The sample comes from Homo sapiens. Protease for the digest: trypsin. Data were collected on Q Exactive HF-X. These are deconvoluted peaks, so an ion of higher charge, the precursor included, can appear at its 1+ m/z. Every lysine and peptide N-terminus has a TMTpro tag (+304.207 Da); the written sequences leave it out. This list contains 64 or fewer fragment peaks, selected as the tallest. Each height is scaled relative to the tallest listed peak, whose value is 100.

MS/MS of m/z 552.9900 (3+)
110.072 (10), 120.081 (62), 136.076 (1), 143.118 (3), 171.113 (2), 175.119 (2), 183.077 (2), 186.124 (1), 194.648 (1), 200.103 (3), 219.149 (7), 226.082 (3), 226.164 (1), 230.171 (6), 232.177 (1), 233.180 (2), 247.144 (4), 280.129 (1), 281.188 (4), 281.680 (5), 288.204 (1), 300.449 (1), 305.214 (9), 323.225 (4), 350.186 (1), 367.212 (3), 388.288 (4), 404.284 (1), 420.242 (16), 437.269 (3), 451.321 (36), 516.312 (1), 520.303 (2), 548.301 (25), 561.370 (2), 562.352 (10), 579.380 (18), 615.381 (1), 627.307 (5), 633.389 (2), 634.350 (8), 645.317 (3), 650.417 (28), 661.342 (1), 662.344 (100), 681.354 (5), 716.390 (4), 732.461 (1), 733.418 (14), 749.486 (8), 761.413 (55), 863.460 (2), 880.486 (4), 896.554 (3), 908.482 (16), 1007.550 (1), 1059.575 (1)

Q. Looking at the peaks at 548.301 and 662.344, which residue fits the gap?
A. For a gap of 114.043, the match is asparagine (N), with residue mass 114.043.

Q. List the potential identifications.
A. DQNVFVAQK
Posterior probability: 0.99

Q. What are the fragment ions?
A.
* 120.081 = immonium F
* 143.118 = int VA-CO
* 171.113 = int VA
* 200.103 = int AQ
* 219.149 = int VF-CO
* 226.164 = y1++
* 247.144 = int VF
* 281.680 = y2-NH3++
* 305.214 = tag ion
* 420.242 = b1
* 451.321 = y1
* 520.303 = a2
* 548.301 = b2
* 561.370 = y2-H2O
* 562.352 = y2-NH3
* 579.380 = y2
* 633.389 = y3-NH3
* 634.350 = a3
* 645.317 = b3-NH3
* 650.417 = y3
* 662.344 = b3
* 732.461 = y4-NH3
* 733.418 = a4
* 749.486 = y4
* 761.413 = b4
* 880.486 = a5
* 896.554 = y5
* 908.482 = b5
* 1007.550 = b6